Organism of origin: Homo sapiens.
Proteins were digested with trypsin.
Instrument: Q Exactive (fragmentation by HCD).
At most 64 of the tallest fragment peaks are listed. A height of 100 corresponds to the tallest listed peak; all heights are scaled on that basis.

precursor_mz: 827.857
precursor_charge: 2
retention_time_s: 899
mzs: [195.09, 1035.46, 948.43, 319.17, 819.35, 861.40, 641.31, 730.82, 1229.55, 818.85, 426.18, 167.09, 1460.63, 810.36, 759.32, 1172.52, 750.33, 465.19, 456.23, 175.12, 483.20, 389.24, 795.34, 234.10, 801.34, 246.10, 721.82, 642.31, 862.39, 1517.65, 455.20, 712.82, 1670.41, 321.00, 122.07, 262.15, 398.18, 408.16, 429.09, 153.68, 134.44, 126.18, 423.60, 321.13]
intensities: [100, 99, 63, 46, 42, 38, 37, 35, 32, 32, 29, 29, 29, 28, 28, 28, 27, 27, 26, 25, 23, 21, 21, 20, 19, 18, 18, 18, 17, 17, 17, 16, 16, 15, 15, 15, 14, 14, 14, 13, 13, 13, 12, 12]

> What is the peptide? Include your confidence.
{"HGSGSGHSSGYGQHGSR": 0.99}

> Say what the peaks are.
ion	m/z
a2	167.09
y1	175.12
b2	195.09
y2	262.15
y3	319.17
b4-H2O	321.13
a5	398.18
b5-H2O	408.16
b5	426.18
a6	455.20
y4	456.23
b6-H2O	465.19
b6	483.20
y6	641.31
y15-H2O^2	721.82
y15^2	730.82
y16-H2O^2	750.33
y16^2	759.32
precursor-H2O^2	818.85
precursor-NH3^2	819.35
y8	861.40
y9	948.43
y10	1035.46
y11	1172.52
y12	1229.55
y15	1460.63
y16	1517.65

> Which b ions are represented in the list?
b2, b5 and b6.